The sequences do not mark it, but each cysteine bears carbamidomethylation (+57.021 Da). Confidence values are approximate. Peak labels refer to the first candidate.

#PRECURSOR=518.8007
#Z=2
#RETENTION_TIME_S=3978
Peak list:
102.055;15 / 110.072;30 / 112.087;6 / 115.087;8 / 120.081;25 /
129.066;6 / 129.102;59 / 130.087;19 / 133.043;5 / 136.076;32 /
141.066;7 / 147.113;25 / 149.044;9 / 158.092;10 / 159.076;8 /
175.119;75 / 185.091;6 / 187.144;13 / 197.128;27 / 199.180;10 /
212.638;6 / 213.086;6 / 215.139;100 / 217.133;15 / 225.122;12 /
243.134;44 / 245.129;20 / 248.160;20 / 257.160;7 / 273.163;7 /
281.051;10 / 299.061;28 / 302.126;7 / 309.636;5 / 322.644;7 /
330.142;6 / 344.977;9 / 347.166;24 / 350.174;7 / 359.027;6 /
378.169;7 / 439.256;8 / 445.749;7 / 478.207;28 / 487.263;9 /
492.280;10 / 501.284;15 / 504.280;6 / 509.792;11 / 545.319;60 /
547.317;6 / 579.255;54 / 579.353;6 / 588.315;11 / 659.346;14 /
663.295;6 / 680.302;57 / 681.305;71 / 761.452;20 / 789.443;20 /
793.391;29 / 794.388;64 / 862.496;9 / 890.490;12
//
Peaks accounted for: 545.32 b4, 129.10 y1-H2O, 147.11 y1, 120.08 imm. F, 789.44 b6, 248.16 y2, 130.09 y1-NH3, 890.49 b7, 509.79 precursor-H2O(2+), 492.28 y4, 862.50 a7, 445.75 b7(2+), 273.16 b4(2+), 112.09 imm. R-NH3
Peptide: RIFQPFTK
Estimated confidence: probable
Modified residues: none
Explained intensity: 23%
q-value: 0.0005
Stretches of unproven order: R1-Q4, P5-F6

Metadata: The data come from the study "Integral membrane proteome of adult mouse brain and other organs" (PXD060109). The sample was sourced from Mus musculus. Sample conditions: genotype: wild type; material: lung; extract: integral membrane fraction (carbonate-extracted); time: adult. Proteolysis was carried out with trypsin.